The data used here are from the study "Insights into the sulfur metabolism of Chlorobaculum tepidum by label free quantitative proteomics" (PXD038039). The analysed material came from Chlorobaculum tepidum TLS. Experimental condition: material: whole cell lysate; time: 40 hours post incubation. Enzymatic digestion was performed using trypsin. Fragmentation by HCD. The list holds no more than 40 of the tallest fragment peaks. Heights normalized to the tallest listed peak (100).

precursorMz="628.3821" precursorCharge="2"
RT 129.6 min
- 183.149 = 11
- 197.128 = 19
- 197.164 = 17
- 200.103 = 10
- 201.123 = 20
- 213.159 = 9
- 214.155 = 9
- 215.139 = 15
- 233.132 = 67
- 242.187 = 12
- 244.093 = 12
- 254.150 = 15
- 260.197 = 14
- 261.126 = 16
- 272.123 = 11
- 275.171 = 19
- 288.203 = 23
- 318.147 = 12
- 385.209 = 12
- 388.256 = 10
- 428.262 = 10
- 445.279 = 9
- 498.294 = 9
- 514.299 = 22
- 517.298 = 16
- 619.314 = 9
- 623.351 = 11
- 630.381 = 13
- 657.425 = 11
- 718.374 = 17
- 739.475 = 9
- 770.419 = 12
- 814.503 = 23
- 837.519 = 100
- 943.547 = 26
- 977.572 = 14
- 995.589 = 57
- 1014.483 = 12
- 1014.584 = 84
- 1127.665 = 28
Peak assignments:
b(2): 242.187
y(2): 260.197
internal AEA: 272.123
internal IAEA: 385.209
y(3): 388.256
y(4): 517.298
y(5): 630.381
b(7): 739.475
y(7): 814.503
y(8): 943.547
y(9): 1014.584
y(10): 1127.665
Best candidate: KIAEALIEQLK (prob. 99%)
PTMs: none
Calculated monoisotopic mass: 1254.7547 Da
Precursor error: -4.1 ppm
Explained intensity: 31%
Source protein: Peptide methionine sulfoxide reductase MsrA (msrA, Q8KCX9)
Position in protein: 231-241
Protein's organism: Chlorobaculum tepidum
Precursor neutral mass: 1254.750 Da